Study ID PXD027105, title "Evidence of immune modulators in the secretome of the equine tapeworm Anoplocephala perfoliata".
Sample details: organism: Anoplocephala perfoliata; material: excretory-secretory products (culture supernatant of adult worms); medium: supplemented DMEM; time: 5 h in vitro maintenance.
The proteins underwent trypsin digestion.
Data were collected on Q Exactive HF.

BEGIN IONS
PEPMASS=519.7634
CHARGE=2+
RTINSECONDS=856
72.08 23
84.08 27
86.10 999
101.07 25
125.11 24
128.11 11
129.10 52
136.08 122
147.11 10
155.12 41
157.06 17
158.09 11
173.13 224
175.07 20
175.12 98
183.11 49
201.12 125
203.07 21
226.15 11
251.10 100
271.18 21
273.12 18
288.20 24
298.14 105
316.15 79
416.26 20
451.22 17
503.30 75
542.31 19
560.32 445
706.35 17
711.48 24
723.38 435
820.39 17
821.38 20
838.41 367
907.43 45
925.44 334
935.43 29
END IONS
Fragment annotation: 86.10 immonium L/I, 101.07 immonium Q, 136.08 immonium Y, 158.09 y1-NH3, 173.13 a2, 175.07 internal SD-CO, 175.12 y1, 183.11 b2-H2O, 201.12 b2, 203.07 internal SD, 271.18 y2-NH3, 273.12 internal GSQ, 288.20 y2, 298.14 b3-H2O, 316.15 b3, 416.26 y3, 503.30 y4, 542.31 y5-H2O, 560.32 y5, 706.35 y6-NH3, 723.38 y6, 820.39 y7-H2O, 821.38 y7-NH3, 838.41 y7, 907.43 y8-H2O, 925.44 y8
Interpretation: LSDYGSQLR, confident
Calculated mass: 1037.5142 Da
Explained intensity: 91%
Backbone bonds with an ion: 8 of 8
Order taken from the database: none